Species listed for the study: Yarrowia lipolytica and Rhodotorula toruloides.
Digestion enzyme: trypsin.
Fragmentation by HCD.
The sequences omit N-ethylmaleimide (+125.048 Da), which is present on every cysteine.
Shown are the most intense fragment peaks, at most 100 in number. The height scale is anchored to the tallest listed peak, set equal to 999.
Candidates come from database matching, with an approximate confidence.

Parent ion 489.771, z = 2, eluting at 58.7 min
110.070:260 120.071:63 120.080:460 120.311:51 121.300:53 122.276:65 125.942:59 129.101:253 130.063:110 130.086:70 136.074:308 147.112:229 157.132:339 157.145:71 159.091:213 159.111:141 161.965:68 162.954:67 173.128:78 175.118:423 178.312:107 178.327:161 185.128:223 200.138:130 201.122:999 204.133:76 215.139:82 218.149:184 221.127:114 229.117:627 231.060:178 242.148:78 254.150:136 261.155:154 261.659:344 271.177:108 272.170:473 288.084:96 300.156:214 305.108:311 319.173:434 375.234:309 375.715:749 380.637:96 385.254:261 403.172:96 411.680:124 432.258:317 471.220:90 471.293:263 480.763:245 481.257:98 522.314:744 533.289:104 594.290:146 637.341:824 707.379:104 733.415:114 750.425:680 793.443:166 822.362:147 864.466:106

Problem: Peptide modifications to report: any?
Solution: No, none to report.

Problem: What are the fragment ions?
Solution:
* 201.12 = a2
* 637.34 = y5
* 375.72 = y6²⁺
* 522.31 = y4
* 750.43 = y6
* 229.12 = b2
* 272.17 = y2
* 319.17 = y5²⁺
* 175.12 = y1
* 261.66 = y4²⁺
* 432.26 = y7²⁺
* 385.25 = y3
* 110.07 = immonium H
* 480.76 = parent-H2O²⁺
* 594.29 = b5
* 707.38 = b6
* 481.26 = parent-NH3²⁺

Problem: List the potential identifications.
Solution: DLLDHLPR - 0.99

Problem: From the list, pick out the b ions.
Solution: b2, b5 and b6.